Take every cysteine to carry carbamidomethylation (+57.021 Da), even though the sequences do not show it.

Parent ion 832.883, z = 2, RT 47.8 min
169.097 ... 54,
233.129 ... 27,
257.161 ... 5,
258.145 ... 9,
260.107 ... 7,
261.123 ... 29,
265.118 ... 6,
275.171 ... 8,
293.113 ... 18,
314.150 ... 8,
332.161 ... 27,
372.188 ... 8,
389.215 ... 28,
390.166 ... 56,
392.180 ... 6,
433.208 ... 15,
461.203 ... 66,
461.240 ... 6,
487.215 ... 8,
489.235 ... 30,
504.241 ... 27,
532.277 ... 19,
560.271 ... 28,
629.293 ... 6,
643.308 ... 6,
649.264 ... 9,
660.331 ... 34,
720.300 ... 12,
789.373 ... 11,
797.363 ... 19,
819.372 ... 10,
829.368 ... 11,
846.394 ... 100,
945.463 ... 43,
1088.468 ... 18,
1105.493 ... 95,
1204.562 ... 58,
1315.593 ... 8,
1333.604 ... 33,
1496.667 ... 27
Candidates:
- APYEVCVGEGVDNQK - 0.99
PTMs: only the fixed ones
Theoretical neutral mass: 1663.7512 Da
Share of listed intensity explained: 99%
Bonds covered: 12 of 14
Protein: Actin binding protein, putative (EHI_104390, C4LZ50)
Residues: 490-504
Organism: Entamoeba histolytica
Order not fixed by the main ion series: G10-V11, Q14-K15
Matched peaks: 169.097 [b2]; 233.129 [int. PY-CO]; 257.161 [y2-H2O]; 258.145 [y2-NH3]; 260.107 [int. VC]; 261.123 [int. PY]; 265.118 [int. YE-CO]; 275.171 [y2]; 293.113 [int. YE]; 314.150 [b3-H2O]; 332.161 [b3]; 372.188 [y3-NH3]; 389.215 [y3]; 390.166 [int. PYE]; 392.180 [int. YEV]; 433.208 [a4]; 461.203 [b4]; 487.215 [y4-NH3]; 489.235 [int. PYEV]; 504.241 [y4]; 532.277 [a5]; 560.271 [b5]; 643.308 [y6-NH3]; 649.264 [int. PYEVC]; 660.331 [y6]; 720.300 [b6]; 789.373 [y7]; 797.363 [y14²⁺]; 819.372 [b7]; 829.368 [y8-NH3]; 846.394 [y8]; 945.463 [y9]; 1088.468 [y10-NH3]; 1105.493 [y10]; 1204.562 [y11]; 1315.593 [y12-H2O]; 1333.604 [y12]; 1496.667 [y13]

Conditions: The analysed material came from Entamoeba histolytica HM-1:IMSS. Recorded for this sample: strain: HM-1:IMSS; material: trophozoites; genotype: HA-EhRacM overexpression; treatment: DSP crosslinking; medium: BIS medium; extract: anti-HA co-immunoprecipitation eluate. The proteins were cleaved with trypsin. For these measurements the instrument was Orbitrap Fusion Lumos.